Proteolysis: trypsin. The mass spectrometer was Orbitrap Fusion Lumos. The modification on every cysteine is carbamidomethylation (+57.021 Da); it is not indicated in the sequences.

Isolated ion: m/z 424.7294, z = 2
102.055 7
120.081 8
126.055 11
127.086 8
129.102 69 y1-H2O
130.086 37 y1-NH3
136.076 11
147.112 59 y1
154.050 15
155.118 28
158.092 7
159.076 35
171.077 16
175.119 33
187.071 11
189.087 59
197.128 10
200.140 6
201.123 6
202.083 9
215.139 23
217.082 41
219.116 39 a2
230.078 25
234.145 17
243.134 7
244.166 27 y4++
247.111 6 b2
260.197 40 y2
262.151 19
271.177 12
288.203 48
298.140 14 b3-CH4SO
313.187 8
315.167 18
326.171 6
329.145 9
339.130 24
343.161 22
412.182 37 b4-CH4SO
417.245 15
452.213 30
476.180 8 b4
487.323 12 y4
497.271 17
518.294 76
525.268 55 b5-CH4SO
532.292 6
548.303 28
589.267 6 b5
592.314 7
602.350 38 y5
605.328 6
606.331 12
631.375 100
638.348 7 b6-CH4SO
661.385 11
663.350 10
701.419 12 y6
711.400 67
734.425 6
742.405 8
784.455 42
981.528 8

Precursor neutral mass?
Subtract 1.00728 from the m/z and multiply the result by 2: 847.444 Da.

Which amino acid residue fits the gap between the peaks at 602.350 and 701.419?
Here the gap is 99.069, a match for valine (V) with its residue mass of 99.068.

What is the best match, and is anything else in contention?
1. M(ox)VDNILK, probability 0.99

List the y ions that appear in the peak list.
y1, y2, y4, y5 and y6.